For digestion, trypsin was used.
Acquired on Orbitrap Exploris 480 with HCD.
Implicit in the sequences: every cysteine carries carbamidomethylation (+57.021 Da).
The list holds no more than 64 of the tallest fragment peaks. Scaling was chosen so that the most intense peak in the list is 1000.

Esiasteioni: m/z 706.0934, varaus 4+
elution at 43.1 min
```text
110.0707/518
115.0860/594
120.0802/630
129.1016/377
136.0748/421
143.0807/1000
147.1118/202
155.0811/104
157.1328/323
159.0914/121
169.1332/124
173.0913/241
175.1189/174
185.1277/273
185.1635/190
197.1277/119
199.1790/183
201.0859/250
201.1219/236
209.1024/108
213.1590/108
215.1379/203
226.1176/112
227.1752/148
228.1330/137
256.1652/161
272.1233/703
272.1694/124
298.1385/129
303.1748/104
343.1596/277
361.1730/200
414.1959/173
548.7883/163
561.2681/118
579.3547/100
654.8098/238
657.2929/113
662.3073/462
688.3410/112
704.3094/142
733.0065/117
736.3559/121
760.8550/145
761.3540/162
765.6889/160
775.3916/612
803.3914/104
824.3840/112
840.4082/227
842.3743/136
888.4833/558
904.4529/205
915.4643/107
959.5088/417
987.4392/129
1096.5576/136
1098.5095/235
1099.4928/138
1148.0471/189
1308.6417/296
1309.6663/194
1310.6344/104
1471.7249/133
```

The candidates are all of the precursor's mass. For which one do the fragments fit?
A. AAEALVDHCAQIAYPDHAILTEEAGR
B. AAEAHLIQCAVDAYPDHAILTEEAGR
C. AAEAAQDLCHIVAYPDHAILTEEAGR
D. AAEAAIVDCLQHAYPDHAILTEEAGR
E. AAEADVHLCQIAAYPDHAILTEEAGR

Selected: D, AAEAAIVDCLQHAYPDHAILTEEAGR.

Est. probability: 99%
Ions assigned:
110.0707 H immonium
115.0860 a2
136.0748 Y immonium
143.0807 b2
157.1328 int(AI-CO)
173.0913 int(AE-CO)
175.1189 y1
185.1277 int(AI)
185.1635 int(IV-CO)
197.1277 int(LT-H2O)
199.1790 int(IL-CO)
201.0859 int(AE)
209.1024 int(HA)
213.1590 int(IV)
215.1379 int(LT)
227.1752 int(IL)
256.1652 int(AAI)
272.1233 b3
303.1748 y3
343.1596 b4
414.1959 b5
548.7883 y10(2+)
561.2681 y5
662.3073 y6
736.3559 y13(2+)
765.6889 y20(3+)
775.3916 y7
803.3914 y21(3+)
840.4082 y15(2+)
888.4833 y8
904.4529 y16(2+)
959.5088 y9
1096.5576 y10
1098.5095 y19(2+)
1148.0471 y20(2+)
1308.6417 y12
1471.7249 y13